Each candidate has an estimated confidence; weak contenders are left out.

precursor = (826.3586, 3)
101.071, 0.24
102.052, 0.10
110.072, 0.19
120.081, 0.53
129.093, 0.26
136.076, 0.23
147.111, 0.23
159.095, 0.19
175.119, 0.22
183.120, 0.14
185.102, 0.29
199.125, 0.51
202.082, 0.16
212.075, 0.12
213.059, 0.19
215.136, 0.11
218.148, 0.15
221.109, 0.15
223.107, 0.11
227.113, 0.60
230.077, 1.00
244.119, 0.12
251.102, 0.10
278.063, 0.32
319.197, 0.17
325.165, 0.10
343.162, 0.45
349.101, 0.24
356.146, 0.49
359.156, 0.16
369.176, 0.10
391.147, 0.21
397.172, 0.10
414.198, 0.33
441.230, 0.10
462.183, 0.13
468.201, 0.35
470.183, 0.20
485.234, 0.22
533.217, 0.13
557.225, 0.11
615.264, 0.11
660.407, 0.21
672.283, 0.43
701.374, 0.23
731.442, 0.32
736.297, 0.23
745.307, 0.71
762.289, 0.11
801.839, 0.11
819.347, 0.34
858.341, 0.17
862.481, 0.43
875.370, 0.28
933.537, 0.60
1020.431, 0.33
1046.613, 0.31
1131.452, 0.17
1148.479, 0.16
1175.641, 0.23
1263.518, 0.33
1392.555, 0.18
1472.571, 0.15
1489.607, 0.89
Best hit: DNLAAC[Methylthio]QLLPEDQSNFGFC[Methylthio]TAK, probability 99%
Calculated monoisotopic mass: 2476.0531 Da | Error: +0.3 ppm | Cleavages seen: 18 of 21 | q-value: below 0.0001 | Measured neutral mass: 2476.054 Da | Order not shown by the fragments: D1-N2, C6-Q7, S14-N15
Identified fragments: 147.111 is y1; 218.148 is y2; 319.197 is y3; 468.201 is y4; 615.264 is y5; 672.283 is y6; 819.347 is y7; 1020.431 is y9; 1148.479 is y10; 1263.518 is y11; 1392.555 is y12; 1489.607 is y13; 745.307 is y13++; 801.839 is y14++; 230.077 is b2; 343.162 is b3; 414.198 is b4; 485.234 is b5; 762.289 is b7; 875.370 is b8; 1131.452 is y10-NH3; 1472.571 is y13-NH3; 736.297 is y13-H2O++; 397.172 is b4-NH3; 858.341 is b8-NH3; 202.082 is a2; 278.063 is internal C[Methylthio]Q; 349.101 is internal AC[Methylthio]Q; 391.147 is internal C[Methylthio]QL; 462.183 is internal AC[Methylthio]QL; 101.071 is imm. Q; 120.081 is imm. F
Likely co-fragmented peptide: YSPEEIAMATVTALR, charge 2, m/z 826.42; its peaks: 175.119 is y1; 251.102 is b2; 660.407 is y6; 731.442 is y7; 862.481 is y8; 1175.641 is y11

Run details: Organism: Gallus gallus. Recorded for this sample: strain: specific-pathogen-free White Leghorn; material: spleen; time: 4 days post-infection. Proteins were subjected to digestion with trypsin. Data acquired on Q Exactive.